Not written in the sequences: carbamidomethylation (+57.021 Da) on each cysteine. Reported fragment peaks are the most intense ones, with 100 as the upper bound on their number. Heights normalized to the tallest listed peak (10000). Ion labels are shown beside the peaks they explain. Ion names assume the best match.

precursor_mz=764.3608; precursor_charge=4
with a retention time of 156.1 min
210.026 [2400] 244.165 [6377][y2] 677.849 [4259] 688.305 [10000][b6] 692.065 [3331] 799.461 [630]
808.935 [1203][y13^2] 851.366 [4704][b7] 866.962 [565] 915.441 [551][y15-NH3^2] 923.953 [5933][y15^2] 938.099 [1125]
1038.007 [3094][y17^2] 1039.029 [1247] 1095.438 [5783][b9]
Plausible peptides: {"[-17.0265]-QRAFSDYEDLDDNYQKRPSAWIEPK": "90%"}
Molecular formula: C136H196N36O45
Calculated monoisotopic mass: 3053.4155 Da
Precursor error: -0.5 ppm
Backbone bonds with an ion: 7 of 24
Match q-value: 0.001
Protein: Glucans biosynthesis protein G (opgG, Q88D03)
Residues: 311-335
Species: Pseudomonas putida

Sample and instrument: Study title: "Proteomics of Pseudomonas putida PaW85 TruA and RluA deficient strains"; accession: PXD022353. Source organism: Pseudomonas putida KT2440. Experimental condition: strain: PaW85 (KT2440 isogenic); material: whole cells; genotype: truA deletion; medium: M9 glucose + casamino acids; time: mid-log phase. The proteins underwent trypsin digestion. Measurements were performed with LTQ Orbitrap XL as the instrument.